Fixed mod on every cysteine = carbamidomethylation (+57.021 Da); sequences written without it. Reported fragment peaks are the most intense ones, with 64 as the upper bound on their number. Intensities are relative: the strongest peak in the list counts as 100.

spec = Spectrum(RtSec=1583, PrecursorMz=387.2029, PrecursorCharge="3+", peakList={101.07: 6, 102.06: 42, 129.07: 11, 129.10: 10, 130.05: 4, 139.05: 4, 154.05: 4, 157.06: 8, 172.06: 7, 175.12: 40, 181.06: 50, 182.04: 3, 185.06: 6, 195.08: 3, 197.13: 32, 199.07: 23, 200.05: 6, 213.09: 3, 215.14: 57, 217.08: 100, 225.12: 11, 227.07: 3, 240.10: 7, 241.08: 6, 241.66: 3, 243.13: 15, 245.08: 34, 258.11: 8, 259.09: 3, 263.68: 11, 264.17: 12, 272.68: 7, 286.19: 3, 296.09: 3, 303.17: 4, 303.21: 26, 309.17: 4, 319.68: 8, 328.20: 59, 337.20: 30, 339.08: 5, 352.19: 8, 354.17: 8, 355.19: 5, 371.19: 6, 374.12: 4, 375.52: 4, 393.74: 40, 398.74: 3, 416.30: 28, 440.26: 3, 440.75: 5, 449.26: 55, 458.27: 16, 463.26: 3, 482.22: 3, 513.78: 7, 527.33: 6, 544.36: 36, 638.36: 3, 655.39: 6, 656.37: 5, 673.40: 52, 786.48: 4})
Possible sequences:
1) DEEIEQLKR (prob. 99%)
Modified residues: none
Calculated mass: 1158.5881 Da
Mass error: -1.0 ppm
Matched intensity: 74%
Order taken from the database: D1-E2
Assigned peaks: y1+ (175.12), y2+ (303.21), y3+ (416.30), y4+ (544.36), y4++ (272.68), y5+ (673.40), y5++ (337.20), y6+ (786.48), y6++ (393.74), y7++ (458.27), b2+ (245.08), b3+ (374.12), y2-NH3+ (286.19), y4-NH3+ (527.33), y4-NH3++ (264.17), y5-H2O+ (655.39), y5-NH3+ (656.37), y5-H2O++ (328.20), y7-H2O++ (449.26), y8-H2O++ (513.78), b2-H2O+ (227.07), a2+ (217.08), int(EI-CO) (215.14), int(EI-H2O) (225.12), int(EQ-H2O) (240.10), int(EE-H2O) (241.08), int(EI) (243.13), int(EQ) (258.11), int(EE) (259.09), int(IEQ) (371.19), imm. Q (101.07), imm. E (102.06)

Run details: The biological material was derived from Homo sapiens. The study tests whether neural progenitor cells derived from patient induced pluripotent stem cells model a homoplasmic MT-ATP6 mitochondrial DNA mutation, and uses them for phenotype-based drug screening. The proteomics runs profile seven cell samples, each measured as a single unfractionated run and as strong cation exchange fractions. Sample details: method: strong cation exchange fractionation; extract: strong cation exchange peptide fraction; fraction: SCX fraction 3. Digestion of the proteins employed trypsin. Fragmented using HCD.